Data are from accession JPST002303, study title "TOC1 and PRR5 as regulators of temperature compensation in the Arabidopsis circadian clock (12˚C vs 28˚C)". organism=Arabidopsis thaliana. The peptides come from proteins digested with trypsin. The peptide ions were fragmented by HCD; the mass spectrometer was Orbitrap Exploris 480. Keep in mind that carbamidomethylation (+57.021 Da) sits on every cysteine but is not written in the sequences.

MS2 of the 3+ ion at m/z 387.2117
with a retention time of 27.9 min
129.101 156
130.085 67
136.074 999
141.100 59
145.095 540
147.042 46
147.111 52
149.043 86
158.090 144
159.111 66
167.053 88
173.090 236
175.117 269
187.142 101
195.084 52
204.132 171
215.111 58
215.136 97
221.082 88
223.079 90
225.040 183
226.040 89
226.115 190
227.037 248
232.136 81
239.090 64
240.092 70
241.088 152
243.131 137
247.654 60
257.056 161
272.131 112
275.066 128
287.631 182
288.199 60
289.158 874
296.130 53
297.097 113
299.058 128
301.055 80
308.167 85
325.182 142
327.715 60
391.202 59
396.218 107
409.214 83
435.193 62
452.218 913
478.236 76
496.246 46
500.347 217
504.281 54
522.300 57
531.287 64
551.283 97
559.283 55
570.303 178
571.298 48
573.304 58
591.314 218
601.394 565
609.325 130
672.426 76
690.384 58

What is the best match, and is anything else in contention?
LGHTLSVYGGR, 99%

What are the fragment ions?
imm Y 136.07
y1-NH3 158.09
y1 175.12
internal TL-CO 187.14
internal GH 195.08
y2-NH3 215.11
internal TL 215.14
y2 232.14
y3-NH3 272.13
y3 289.16
internal GHT 296.13
b3 308.17
b4-H2O 391.20
b4 409.21
y4-NH3 435.19
y4 452.22
b5-H2O 504.28
b5 522.30
y5 551.28
b6-H2O 591.31
b6 609.33
b7-H2O 690.38

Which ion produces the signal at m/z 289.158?
The identity of the m/z 289.158 peak is y3: the last 3 residues (GGR), charge 1+.

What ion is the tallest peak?
The ion imm Y gives the peak at m/z 136.074; it corresponds to the immonium ion of tyrosine.

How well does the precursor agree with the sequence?
The theoretical value, m/z 387.2121, yields a relative error of -1.1 ppm.